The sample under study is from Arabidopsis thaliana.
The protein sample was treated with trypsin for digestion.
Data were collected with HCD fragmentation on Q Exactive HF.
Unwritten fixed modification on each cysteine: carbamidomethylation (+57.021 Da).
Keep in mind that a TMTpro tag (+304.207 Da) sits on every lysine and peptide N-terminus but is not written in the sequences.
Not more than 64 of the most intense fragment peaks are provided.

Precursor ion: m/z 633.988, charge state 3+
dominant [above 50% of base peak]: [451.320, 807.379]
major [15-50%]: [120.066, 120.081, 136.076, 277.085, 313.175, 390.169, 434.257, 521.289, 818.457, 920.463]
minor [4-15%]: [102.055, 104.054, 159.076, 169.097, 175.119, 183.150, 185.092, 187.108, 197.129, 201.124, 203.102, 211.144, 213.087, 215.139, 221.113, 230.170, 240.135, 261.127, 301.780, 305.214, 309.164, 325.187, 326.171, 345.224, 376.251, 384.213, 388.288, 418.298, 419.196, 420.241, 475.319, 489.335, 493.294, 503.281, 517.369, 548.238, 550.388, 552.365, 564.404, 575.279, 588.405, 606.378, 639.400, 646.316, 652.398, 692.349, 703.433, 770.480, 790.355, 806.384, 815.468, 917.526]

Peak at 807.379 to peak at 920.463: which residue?
The separation is 113.084, consistent with leucine or isoleucine (L/I) at residue mass 113.084.

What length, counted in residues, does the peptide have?
Residue count: 15.

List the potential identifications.
ESNGDIVSAIM(ox)ELTT - high

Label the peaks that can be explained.
  102.055 y1-H2O
  104.054 Imm-M
  120.066 y1
  203.102 y2-H2O
  221.113 y2
  305.214 intact tag
  390.169 internal IM(ox)E
  419.196 internal SAIM(ox)
  434.257 b1
  493.294 a2
  503.281 b2-H2O
  521.289 b2
  692.349 b4
  790.355 b5-NH3
  807.379 b5
  920.463 b6